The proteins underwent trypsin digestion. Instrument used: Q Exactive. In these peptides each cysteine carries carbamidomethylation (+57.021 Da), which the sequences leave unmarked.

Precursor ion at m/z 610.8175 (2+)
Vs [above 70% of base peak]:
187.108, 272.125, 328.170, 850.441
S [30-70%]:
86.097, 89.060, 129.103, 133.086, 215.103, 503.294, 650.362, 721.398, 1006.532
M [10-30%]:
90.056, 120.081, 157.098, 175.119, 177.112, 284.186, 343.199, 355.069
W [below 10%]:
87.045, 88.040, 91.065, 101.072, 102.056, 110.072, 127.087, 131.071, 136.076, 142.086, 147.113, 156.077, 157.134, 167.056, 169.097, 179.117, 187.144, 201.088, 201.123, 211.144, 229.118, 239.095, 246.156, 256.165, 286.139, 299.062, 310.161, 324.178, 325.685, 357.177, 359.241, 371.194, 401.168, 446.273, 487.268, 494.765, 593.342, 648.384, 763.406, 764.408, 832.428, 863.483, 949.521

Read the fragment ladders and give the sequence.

The precursor sits at m/z 610.8175 with charge 2+, so the neutral mass is 1219.620 Da.

y series, read from the C-terminus, beginning at water plus a proton (19.018):
y1 175.119: +156.101 = R
y2 246.156: +71.037 = A
y3 359.241: +113.085 = L/I
y4 446.273: +87.032 = S
y5 503.294: +57.021 = G
y6 650.362: +147.068 = F
y7 721.398: +71.036 = A
y8 850.441: +129.043 = E
y ion 1006.532: +156.091 = possibly R, or G + V (order not shown)
From the last y ion to the whole peptide (MH+): 214.10 = possibly D + V (order not shown)

b series, reading in from the N-terminus, initial value a proton (1.007):
b2 215.103: +214.096 = possibly D + V (order not shown)
b3 272.125: +57.022 = G
b4 371.194: +99.069 = V

What the steps support is [214.096 Da]GVEAFGSLAR; they leave the rest open. Any L could be I.

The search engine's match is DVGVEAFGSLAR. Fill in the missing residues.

Gap 214.096 -> DV (214.095)
The whole peptide comes to 1219.620 Da, against 1219.620 measured.

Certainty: 99%
Identified fragments: 86.10 = immonium L/I, 88.04 = a1, 102.06 = immonium E, 120.08 = immonium F, 129.10 = internal VG-28, 157.10 = internal VG, 175.12 = y1, 187.11 = a2, 201.09 = internal EA, 201.12 = internal SL, 215.10 = b2, 229.12 = internal VE, 246.16 = y2, 256.17 = internal VGV, 272.13 = b3, 286.14 = internal GVE, 325.69 = y6^2, 343.20 = a4, 357.18 = internal GVEA, 359.24 = y3, 371.19 = b4, 446.27 = y4, 494.77 = y10-18^2, 503.29 = y5, 650.36 = y6, 721.40 = y7, 832.43 = y8-18, 850.44 = y8, 1006.53 = y10